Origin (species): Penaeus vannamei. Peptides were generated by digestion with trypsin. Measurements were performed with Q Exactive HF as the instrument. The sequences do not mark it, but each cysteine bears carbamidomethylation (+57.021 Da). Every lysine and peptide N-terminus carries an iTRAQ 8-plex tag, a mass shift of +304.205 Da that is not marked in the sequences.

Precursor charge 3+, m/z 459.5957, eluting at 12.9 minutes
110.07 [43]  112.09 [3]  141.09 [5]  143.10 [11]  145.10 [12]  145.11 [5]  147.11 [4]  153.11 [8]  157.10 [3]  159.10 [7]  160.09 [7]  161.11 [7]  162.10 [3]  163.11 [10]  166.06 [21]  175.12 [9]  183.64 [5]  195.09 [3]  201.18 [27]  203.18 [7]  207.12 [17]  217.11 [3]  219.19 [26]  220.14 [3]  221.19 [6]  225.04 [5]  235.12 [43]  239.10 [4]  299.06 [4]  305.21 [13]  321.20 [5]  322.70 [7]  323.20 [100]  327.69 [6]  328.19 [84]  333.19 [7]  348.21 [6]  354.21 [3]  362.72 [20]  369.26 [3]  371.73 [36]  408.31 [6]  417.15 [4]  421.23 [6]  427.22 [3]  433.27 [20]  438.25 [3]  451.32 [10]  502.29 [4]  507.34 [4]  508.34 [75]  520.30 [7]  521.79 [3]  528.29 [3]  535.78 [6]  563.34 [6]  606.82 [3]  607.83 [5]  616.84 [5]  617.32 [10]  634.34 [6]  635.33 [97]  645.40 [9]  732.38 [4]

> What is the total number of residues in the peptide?
Residues: 7.

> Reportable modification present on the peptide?
Negative.

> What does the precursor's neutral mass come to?
1375.765 Da, i.e. (m/z − 1.00728) × 3.

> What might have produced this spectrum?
{"QSDPHGK": "almost certain, 99%"}

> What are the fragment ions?
immonium H 110.07, internal HG 195.09, internal PH-CO 207.12, internal PH 235.12, tag ion 305.21, y3^2 323.20, y4^2 371.73, b1 433.27, y1 451.32, b2-H2O 502.29, y2 508.34, b2 520.30, b3-H2O 617.32, b3 635.33, y3 645.40, b4 732.38

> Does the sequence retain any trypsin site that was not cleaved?
No missed sites.

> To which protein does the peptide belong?
Hemocyanin subunit L1 (A0A059TGC6), residues 377 to 383 (other genes whose proteins hold it: 6).